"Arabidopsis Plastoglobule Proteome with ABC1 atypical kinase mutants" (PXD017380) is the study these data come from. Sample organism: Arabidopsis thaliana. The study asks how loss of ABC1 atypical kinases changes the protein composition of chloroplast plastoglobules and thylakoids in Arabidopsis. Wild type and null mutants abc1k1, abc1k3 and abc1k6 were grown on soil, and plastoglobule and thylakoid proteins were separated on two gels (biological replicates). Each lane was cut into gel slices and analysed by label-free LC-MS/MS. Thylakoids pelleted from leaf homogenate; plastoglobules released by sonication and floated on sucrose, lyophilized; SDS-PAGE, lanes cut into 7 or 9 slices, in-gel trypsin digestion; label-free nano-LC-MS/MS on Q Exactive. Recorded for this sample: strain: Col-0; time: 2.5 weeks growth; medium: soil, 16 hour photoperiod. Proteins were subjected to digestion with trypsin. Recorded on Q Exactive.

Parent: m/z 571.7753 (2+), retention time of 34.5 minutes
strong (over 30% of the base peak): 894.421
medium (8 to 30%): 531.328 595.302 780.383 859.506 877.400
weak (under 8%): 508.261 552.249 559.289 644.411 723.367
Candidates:
1. TFNGQSWFR: confident, 99%
Mods: none
Calculated mass: 1141.5305 Da
Precursor error: +4.9 ppm
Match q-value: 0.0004
Order not shown by the fragments: T1-F2, W7-R9
Ions assigned: y3 508.261, y4 595.302, y5 723.367, y6 780.383, y7 894.421, y7-NH3 877.400